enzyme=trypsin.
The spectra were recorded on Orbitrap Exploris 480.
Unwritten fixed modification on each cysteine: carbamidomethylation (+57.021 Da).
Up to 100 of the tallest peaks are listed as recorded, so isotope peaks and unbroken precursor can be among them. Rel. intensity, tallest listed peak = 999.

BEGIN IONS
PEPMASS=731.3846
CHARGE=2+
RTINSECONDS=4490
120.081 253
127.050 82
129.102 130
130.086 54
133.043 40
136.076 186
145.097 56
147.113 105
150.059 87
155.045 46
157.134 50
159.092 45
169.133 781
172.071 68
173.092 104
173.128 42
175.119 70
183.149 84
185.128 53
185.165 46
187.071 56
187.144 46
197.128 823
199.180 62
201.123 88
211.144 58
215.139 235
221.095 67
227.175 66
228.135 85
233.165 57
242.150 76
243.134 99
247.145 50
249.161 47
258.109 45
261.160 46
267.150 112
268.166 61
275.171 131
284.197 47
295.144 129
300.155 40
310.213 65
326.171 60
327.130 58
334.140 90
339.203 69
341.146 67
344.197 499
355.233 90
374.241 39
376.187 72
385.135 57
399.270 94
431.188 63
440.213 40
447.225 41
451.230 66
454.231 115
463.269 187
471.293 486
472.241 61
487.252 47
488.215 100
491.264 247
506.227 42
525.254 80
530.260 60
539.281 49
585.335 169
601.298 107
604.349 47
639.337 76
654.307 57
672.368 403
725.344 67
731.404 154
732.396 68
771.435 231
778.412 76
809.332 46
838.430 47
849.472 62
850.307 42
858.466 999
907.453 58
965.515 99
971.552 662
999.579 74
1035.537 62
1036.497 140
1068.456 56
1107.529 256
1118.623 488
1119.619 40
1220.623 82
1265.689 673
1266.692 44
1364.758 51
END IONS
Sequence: AGLLAEEVEDFLR
Estimated confidence: 90%
Runners-up: n/a
Elemental formula: C65H104N16O22 | Monoisotopic mass: 1460.7511 Da | Precursor mass error: +2.4 ppm | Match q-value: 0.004 | Neutral mass: 1460.755 Da | Order not fixed by the main ion series: A1-L3, V8-L12
Ion assignments: 120.081 (imm. F) | 175.119 (y1) | 242.150 (b3) | 355.233 (b4) | 454.231 (y7 2+) | 778.412 (y6) | 907.453 (y7) | 1036.497 (y8) | 1107.529 (y9) | 1220.623 (y10)